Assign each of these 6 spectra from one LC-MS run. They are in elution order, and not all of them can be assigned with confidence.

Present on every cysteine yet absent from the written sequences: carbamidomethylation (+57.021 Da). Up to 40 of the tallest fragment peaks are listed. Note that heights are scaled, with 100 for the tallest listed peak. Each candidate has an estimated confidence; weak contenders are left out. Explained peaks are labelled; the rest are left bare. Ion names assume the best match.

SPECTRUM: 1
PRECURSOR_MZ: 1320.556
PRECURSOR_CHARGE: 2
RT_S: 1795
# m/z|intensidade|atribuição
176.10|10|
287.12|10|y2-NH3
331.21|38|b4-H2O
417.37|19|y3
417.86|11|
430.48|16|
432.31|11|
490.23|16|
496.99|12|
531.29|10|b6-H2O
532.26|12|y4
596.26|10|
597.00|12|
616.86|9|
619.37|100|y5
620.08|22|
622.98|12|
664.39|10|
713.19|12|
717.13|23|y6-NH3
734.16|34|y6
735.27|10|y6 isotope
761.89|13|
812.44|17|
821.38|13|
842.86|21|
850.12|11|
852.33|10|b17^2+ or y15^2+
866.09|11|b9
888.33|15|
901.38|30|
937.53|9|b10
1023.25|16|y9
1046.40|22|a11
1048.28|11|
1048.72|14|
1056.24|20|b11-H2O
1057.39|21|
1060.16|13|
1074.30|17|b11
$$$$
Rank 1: SSSSVTTSEAHPSTPCSSDDSDLER at M+1
Probability: 0.90

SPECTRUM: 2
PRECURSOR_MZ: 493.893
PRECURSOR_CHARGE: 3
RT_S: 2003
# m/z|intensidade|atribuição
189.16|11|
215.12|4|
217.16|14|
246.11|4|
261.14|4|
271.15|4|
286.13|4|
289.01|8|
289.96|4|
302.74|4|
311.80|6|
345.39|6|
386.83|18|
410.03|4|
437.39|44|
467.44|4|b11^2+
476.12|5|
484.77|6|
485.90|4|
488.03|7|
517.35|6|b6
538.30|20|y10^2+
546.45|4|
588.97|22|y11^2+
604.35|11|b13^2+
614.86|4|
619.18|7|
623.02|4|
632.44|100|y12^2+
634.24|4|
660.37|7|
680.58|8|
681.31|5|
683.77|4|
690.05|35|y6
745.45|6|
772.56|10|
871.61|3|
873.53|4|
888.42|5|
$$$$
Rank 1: ASGSTLNSASGNCPR at M+1
Probability: 0.98

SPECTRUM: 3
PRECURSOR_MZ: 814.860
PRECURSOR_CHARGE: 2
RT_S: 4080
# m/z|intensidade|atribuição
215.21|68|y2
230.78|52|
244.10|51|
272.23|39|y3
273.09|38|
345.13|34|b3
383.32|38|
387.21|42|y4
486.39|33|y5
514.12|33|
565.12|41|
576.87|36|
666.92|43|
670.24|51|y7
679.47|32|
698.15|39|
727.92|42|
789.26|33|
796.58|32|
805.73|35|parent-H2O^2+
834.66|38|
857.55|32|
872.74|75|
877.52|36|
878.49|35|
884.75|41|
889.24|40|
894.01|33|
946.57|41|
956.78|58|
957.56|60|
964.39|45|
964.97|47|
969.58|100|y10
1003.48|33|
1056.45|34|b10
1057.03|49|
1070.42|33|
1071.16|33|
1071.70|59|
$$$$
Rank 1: TDQPSMPSDPSVN[Deamidated]GPV
Probability: 0.98

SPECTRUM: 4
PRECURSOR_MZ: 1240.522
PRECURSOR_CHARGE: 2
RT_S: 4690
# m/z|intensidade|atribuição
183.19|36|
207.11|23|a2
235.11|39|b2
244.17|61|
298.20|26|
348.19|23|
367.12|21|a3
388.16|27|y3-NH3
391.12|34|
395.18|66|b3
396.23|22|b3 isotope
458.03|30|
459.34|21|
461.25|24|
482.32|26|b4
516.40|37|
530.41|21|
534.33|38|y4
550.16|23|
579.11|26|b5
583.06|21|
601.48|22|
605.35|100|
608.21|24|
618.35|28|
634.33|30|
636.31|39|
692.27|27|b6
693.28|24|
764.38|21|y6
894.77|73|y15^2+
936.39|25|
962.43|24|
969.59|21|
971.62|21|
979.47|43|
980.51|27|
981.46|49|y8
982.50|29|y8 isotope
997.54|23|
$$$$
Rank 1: YACSPLPSYLEGCGCMVEEEK at M+1
Probability: 0.90

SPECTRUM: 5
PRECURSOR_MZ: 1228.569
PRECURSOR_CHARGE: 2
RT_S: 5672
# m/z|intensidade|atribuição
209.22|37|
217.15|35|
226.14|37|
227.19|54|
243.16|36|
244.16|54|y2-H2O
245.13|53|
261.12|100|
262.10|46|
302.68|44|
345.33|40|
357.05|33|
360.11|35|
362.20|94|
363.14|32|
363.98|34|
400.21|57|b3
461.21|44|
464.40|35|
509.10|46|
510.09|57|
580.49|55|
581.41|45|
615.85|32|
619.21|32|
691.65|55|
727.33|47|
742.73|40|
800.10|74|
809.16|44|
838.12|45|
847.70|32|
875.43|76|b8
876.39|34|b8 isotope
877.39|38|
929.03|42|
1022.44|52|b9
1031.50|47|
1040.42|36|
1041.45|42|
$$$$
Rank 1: RQDATSSEFDPFFSLFAFTN[Deamidated]K
Probability: 0.25
Could also be: RQDATSSEFDPFFSLFAFTNK at M+1, 0.25

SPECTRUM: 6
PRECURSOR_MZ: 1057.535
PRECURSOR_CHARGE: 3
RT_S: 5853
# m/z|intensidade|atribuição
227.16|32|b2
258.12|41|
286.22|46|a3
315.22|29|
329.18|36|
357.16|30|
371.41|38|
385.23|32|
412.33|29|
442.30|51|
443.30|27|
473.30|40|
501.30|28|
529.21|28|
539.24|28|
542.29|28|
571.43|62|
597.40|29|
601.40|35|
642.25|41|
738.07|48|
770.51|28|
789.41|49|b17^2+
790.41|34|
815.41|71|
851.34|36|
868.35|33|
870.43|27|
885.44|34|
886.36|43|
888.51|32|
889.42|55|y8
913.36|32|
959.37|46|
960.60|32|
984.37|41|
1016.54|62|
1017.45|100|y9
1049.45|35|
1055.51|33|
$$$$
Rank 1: IISGSSGSLLSSGSQESDSSQSAKKDMLAALK at M+1
Probability: 0.45

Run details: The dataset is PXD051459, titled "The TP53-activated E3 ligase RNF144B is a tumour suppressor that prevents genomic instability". Species of origin: Mus musculus. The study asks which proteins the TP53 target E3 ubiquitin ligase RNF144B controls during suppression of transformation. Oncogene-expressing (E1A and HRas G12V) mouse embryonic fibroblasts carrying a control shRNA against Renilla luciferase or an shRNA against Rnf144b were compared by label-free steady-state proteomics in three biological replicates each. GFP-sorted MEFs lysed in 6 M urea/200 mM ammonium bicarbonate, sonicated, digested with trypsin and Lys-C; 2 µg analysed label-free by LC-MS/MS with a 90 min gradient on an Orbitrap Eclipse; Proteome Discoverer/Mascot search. Recorded for this sample: material: oncogene-expressing (E1A, HRas G12V) mouse embryonic fibroblasts; genotype: Rnf144b knockdown (shRNA); medium: DMEM with 10% FBS. Cleaved with trypsin. MS instrument: Orbitrap Eclipse | fragmentation: HCD. MS2 resolution: low (0.5 m/z tolerance).